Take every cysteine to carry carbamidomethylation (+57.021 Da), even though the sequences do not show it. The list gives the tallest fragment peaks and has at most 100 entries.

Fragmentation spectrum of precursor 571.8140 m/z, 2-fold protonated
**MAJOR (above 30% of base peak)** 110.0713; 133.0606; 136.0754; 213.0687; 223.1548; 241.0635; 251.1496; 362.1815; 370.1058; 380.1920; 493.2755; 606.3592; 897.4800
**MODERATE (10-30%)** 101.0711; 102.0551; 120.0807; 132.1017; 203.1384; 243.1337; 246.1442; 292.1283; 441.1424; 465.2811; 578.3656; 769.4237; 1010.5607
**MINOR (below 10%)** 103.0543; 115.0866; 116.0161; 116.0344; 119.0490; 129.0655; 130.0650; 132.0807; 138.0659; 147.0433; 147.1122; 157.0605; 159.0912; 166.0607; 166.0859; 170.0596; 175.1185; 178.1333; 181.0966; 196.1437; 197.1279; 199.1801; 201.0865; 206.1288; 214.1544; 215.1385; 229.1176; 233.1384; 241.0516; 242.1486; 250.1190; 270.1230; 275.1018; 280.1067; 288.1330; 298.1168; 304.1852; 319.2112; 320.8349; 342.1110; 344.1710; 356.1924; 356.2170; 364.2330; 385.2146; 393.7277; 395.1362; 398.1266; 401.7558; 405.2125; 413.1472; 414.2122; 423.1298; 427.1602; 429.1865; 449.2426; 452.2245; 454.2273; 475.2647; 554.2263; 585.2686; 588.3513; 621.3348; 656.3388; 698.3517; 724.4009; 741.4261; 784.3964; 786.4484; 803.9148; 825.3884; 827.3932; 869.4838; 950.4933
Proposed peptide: HLEIIYQIN, high
Modifications: none
Molecular formula: C53H83N13O15
Mass error: +0.3 ppm
Share of listed intensity explained: 64%
Bonds covered: 7 of 8
Protein match: Alpha-1,4 glucan phosphorylase (bma-pygl-1, A0A0K0JKZ9)
Taxon: Brugia malayi
Peptide ends: one end was not made by the enzyme
Order not fixed by the main ion series: H1-L2
Peak identities:
136.0754 immonium Y
133.0606 y1
606.3592 b5
251.1496 b2
110.0713 immonium H
362.1815 b3-H2O
897.4800 b7
493.2755 b4
380.1920 b3
223.1548 a2
292.1283 int. YQ
769.4237 b6
246.1442 y2
101.0711 immonium Q
102.0551 immonium E
1010.5607 b8
243.1337 int. LE
465.2811 a4
578.3656 a5
385.2146 b6^2
356.2170 int. LEI
229.1176 y2-NH3
215.1385 int. LE-CO
405.2125 int. IYQ
869.4838 a7
116.0344 y1-NH3
449.2426 b7^2
214.1544 int. QI-CO
475.2647 b4-H2O
242.1486 int. QI
588.3513 b5-H2O
233.1384 b2-H2O
356.1924 y3-H2O
741.4261 a6

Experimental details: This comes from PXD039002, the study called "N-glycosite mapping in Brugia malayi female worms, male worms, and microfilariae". The sample material stems from Brugia malayi. Worm lysis in SDS/DTT, FASP trypsin digestion, optional Fbs1-GYR N-glycopeptide enrichment, PNGase F deglycosylation in 18O water; nanoLC C18 (Aurora 25 cm) 180 min gradient, Q Exactive, top-10 stepped-energy HCD, technical triplicates. Enzymatic digestion was performed using trypsin. Mass spectrometer: Q Exactive. Fragmentation method: HCD.